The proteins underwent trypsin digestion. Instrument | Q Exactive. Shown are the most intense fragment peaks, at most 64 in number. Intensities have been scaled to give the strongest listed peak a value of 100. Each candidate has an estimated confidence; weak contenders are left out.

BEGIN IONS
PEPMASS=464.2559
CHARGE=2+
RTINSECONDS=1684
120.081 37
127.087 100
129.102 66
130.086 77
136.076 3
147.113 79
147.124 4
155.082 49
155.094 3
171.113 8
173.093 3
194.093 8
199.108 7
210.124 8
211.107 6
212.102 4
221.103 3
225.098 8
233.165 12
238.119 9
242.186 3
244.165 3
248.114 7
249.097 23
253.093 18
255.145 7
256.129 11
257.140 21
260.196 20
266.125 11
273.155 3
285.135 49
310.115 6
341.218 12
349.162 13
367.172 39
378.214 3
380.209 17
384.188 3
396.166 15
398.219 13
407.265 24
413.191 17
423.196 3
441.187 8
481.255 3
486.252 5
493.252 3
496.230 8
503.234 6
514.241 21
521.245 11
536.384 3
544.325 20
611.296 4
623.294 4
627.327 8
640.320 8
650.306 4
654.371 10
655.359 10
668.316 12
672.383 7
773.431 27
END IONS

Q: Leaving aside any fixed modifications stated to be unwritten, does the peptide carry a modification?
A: No, there is none to report.

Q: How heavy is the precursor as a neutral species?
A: With 1.00728 as the proton mass, (m/z − 1.00728) × 2 = 926.497 Da.

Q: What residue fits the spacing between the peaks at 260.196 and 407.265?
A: The gap equals 147.069 and corresponds to phenylalanine (F), which has a residue mass of 147.068.

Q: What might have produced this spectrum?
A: GPTQHFIK
P(correct): 99%

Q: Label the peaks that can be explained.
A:
120.08: immonium F
127.09: a2
129.10: y1-H2O
130.09: y1-NH3
147.11: y1
155.08: b2
171.11: int PT-CO
199.11: int PT
238.12: b3-H2O
242.19: y2-H2O
256.13: b3
257.14: int HF-CO
260.20: y2
266.13: int QH
285.14: int HF
349.16: int TQH-H2O
367.17: int TQH
378.21: y6-H2O++
384.19: b4
398.22: int HFI
407.27: y3
413.19: int QHF
493.25: a5
503.23: b5-H2O
514.24: int TQHF
521.25: b5
544.33: y4
611.30: int PTQHF
640.32: a6
650.31: b6-H2O
655.36: y5-NH3
668.32: b6
672.38: y5
773.43: y6

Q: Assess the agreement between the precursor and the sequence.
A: The calculated m/z comes out at 464.2560, for an error of -0.2 ppm.

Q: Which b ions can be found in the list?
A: b2, b3, b4, b5 and b6.

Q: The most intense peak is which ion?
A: m/z: 127.087 | Ion: a2 | Description: the first 2 residues (GP), charge 1+, minus CO